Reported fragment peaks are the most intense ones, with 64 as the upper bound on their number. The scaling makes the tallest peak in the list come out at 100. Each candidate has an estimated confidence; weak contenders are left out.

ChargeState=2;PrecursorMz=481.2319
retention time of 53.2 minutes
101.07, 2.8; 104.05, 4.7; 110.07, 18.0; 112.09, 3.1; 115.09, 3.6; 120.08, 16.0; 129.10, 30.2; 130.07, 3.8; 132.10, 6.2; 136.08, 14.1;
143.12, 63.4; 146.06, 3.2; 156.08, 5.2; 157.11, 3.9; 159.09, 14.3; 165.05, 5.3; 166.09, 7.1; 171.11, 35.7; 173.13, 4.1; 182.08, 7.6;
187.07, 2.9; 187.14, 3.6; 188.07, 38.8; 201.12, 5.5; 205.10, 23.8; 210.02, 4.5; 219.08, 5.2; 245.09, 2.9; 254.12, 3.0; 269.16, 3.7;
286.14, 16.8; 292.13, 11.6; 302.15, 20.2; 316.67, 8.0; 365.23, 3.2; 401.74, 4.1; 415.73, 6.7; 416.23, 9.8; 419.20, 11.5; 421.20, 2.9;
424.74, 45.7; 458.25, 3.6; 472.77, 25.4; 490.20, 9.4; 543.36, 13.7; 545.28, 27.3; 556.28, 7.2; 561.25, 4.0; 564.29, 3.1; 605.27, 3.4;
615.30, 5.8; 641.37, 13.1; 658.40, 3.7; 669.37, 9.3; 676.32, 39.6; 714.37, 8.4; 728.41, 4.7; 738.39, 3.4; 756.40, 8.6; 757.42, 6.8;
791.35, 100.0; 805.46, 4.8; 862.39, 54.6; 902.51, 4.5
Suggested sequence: VADMSRPW, probability 99%
Molecular formula: C42H64N12O12S; Error: +0.5 ppm; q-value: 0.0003; Source protein: Cytoplasmic dynein 1 light intermediate chain 2 (DYNC1LI2, O43237); Protein's organism: Homo sapiens
Ion assignments:
y6 791.35
a2 143.12
y7 862.39
y5 676.32
b2 171.11
y4 545.28
y1 205.10
y2 302.15
b3 286.14
W immonium 159.09
int(DMSR) 490.20
int(MS) 219.08
M immonium 104.05
y3 458.25
R-NH3 immonium 112.09
int(AD) 187.07

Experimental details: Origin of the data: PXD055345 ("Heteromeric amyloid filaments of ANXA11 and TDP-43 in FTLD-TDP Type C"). Taxon: Homo sapiens. Sarkosyl-insoluble filaments, HFIP disassembly, urea, reduction/alkylation, chymotrypsin digestion, STAGE-tip fractionation (5-60% MeCN), nanoLC C18, Q Exactive Plus, DDA top15. Sample conditions: material: prefrontal cortex, sarkosyl-insoluble filament extract; clinical group: FTLD-TDP type C; extract: sarkosyl-insoluble, chymotrypsin digest; fraction: 3. Digestion was done with chymotrypsin. The instrument in this experiment was Q Exactive Plus; ions were fragmented by HCD.